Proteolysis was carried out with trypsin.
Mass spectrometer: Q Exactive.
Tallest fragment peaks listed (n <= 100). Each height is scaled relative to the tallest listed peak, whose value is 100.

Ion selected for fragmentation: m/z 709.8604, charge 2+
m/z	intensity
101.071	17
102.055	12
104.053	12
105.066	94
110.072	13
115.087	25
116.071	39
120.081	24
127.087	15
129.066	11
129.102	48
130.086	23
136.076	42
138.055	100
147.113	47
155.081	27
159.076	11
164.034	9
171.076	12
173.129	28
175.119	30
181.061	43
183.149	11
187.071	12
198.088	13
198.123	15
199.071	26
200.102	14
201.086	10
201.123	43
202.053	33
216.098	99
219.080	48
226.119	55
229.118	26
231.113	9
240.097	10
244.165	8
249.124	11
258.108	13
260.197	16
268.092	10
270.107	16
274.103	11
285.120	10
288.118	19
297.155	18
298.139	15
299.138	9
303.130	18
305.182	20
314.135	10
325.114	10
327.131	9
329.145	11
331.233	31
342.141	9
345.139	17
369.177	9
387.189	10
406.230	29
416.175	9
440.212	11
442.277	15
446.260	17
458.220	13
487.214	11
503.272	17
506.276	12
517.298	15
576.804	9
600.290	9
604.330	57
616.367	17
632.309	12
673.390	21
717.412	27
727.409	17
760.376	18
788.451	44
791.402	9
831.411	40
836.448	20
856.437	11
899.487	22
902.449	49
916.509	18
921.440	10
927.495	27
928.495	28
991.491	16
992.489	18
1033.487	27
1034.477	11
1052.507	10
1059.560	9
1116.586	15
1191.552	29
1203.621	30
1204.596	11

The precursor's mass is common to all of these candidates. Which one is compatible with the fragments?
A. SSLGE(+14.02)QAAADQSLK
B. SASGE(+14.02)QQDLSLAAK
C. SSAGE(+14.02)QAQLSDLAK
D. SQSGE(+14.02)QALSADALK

Select D (SQSGE(+14.02)QALSADALK). The b and y ion matches total 2 for A, 5 for B, 5 for C and 14 for D.

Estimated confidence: 0.90
Matched peaks:
mz,ion
216.098,b2
604.330,y6
129.102,y1-H2O
147.113,y1
788.451,y8
331.233,y3
1203.621,y12
717.412,y7
199.071,b2-NH3
130.086,y1-NH3
899.487,y9-NH3
288.118,internal-SGE(+14.02)
916.509,y9
303.130,b3
345.139,internal-SADA
446.260,y4
101.071,imm. Q
270.107,internal-SGE(+14.02)-H2O
260.197,y2
517.298,y5
1116.586,y11
258.108,internal-ADA
198.088,b2-H2O
274.103,internal-SAD
329.145,internal-GE(+14.02)Q
387.189,internal-LSAD
285.120,b3-H2O
342.141,b4-H2O
1059.560,y10
416.175,internal-QSGE(+14.02)